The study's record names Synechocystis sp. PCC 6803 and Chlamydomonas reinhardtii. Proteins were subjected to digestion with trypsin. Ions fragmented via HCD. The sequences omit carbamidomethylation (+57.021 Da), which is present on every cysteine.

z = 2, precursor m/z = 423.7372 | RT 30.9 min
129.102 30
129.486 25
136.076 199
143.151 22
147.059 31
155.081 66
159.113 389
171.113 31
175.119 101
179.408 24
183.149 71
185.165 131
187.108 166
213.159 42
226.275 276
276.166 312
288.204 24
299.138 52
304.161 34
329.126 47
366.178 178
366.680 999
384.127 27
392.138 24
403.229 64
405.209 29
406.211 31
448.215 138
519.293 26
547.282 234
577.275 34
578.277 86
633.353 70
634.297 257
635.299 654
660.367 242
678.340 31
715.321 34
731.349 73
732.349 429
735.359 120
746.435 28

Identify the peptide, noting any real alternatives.
SVIVGDTR
P(correct): 0.98

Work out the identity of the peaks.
{"159.113": "a2", "276.166": "y2", "660.367": "y6", "547.282": "y5", "187.108": "b2", "448.215": "y4", "175.119": "y1"}

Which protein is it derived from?
30S ribosomal protein S15 (CHLRE_06g264300v5, A8HWZ8, Chlamydomonas reinhardtii), residues 124 to 131.

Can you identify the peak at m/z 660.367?
It is y6 at m/z 660.367: the last 6 residues (IVGDTR), charge 1+.

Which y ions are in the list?
y1, y2, y4, y5 and y6.

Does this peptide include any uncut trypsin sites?
Count: 0.